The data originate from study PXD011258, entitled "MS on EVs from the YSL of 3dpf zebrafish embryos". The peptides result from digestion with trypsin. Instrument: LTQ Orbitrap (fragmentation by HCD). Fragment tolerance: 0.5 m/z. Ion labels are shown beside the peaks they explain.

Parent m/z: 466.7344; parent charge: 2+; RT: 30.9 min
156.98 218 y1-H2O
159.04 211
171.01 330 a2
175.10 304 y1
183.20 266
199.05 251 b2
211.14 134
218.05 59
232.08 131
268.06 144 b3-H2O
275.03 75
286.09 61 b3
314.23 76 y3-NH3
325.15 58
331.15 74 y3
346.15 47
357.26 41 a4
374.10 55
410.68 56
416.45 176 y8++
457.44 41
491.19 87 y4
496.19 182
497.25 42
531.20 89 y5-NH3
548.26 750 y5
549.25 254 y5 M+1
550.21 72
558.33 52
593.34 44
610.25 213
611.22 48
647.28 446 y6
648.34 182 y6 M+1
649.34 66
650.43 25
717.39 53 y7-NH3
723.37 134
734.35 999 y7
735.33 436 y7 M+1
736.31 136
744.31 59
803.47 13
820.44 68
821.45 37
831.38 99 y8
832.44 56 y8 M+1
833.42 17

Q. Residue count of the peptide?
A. Its length is 9 residues.

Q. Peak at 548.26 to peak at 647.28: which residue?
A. The gap comes to 99.02. The residue that fits is valine (V), residue mass 99.07.

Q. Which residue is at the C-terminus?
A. Residue: arginine (R).

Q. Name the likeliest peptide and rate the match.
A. {"TPSVGC[+57.0215]GVR": "99%"}

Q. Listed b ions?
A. b2 and b3.